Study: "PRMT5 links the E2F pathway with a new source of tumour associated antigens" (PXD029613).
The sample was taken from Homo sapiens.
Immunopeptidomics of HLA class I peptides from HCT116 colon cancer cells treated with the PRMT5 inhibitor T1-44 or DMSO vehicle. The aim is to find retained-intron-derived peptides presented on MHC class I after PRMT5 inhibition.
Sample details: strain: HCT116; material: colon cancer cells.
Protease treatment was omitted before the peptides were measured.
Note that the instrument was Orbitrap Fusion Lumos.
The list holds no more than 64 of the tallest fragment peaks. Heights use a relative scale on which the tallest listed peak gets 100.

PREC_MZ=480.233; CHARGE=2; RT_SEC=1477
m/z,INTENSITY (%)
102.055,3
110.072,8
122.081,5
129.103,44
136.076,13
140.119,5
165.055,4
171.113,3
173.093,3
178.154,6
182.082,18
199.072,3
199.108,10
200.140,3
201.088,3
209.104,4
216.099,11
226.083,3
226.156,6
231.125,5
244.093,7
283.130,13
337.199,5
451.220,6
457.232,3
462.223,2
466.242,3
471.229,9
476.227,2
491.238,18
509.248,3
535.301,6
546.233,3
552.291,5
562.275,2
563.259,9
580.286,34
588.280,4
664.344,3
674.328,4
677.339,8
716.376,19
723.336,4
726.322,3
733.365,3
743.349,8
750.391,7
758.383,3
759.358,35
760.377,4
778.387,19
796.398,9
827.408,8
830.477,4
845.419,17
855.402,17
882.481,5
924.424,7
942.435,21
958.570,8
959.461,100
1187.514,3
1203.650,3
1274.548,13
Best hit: NEKHAPTY
Chance of being right: 99%
Modifications: none
Formula: C42H62N12O14
Bond coverage: 7 of 7
From protein: mRNA-decapping enzyme 1A (DCP1A, Q9NPI6)
Protein positions: 303-310
Organism: Homo sapiens
Observed mass: 958.451 Da
Order taken from the database: none
Assignments: y1 at 182.08 | y2 at 283.13 | y4 at 451.22 | y5 at 588.28 | y6 at 716.38 | y7 at 845.42 | b2 at 244.09 | b4 at 509.25 | b5 at 580.29 | b6 at 677.34 | b7 at 778.39 | y7-H2O at 827.41 | b2-H2O at 226.08 | b4-H2O at 491.24 | b5-H2O at 562.28 | b5-NH3 at 563.26 | b7-H2O at 760.38 | a2 at 216.10 | a5 at 552.29 | a7 at 750.39 | precursor-H2O 2+ at 471.23 | precursor at 959.46 | KHA internal at 337.20 | EKHA internal at 466.24 | imm. E at 102.06 | imm. H at 110.07 | imm. Y at 136.08